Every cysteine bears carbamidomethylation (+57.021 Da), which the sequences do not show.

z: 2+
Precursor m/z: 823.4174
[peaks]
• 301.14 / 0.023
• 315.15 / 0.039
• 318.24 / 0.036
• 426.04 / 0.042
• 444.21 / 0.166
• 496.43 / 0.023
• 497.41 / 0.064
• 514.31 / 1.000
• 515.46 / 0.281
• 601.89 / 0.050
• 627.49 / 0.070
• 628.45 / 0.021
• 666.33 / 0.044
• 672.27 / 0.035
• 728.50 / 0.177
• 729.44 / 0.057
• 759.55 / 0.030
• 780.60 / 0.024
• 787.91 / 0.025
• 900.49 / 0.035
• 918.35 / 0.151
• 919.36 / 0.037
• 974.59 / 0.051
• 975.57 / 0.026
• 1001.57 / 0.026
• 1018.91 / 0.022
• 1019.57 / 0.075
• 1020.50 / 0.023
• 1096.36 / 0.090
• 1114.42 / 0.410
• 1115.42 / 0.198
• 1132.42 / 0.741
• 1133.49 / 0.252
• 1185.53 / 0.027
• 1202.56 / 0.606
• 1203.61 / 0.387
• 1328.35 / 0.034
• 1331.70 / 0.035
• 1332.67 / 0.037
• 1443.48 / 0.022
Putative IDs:
1. DAGAEPMFVTIPVNGK	good
Modified residues: none; Elemental formula: C73H116N18O23S; Precursor error: +1.3 ppm; Intensity explained: 83%; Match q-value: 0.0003; Protein match: Protein DltD (dltD, P39578); Species: Bacillus subtilis; Neutral mass: 1644.820 Da
Peak assignments: y(3)-NH3 at 301.14, b(4) at 315.15, y(3) at 318.24, b(5)-H2O at 426.04, b(5) at 444.21, y(5)-H2O at 496.43, y(5)-NH3 at 497.41, y(5) at 514.31, y(5) isotope at 515.46, y(11)++ at 601.89, y(6) at 627.49, y(6) isotope at 628.45, y(12)++ at 666.33, b(7) at 672.27, y(7) at 728.50, y(7) isotope at 729.44, b(9)-H2O at 900.49, b(9) at 918.35, b(9) isotope at 919.36, y(9) at 974.59, y(9) isotope at 975.57, b(10)-H2O at 1001.57, b(10) at 1019.57, b(10) isotope at 1020.50, b(11) at 1132.42, b(11) isotope at 1133.49, y(11) at 1202.56, y(11) isotope at 1203.61, y(12) at 1331.70

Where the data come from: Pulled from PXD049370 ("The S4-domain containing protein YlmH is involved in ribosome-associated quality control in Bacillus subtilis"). The biological material was derived from Bacillus subtilis subsp. subtilis str. 168. The study looks for new ribosome rescue factors in Bacillus subtilis and identifies YlmH as a ribosome-associated quality control factor. Proteomics of anti-FLAG pull-downs (YlmH-FLAG, other tagged proteins and an untagged control) confirmed that YlmH co-purifies with 50S ribosomal subunit proteins. Recorded for this sample: strain: 168; material: cells; medium: LB; extract: anti-FLAG affinity pull-down, in-gel tryptic digest. Digestion was done with trypsin. Which instrument? Q Exactive Plus. The fragment scans are low resolution (about ±0.5 m/z).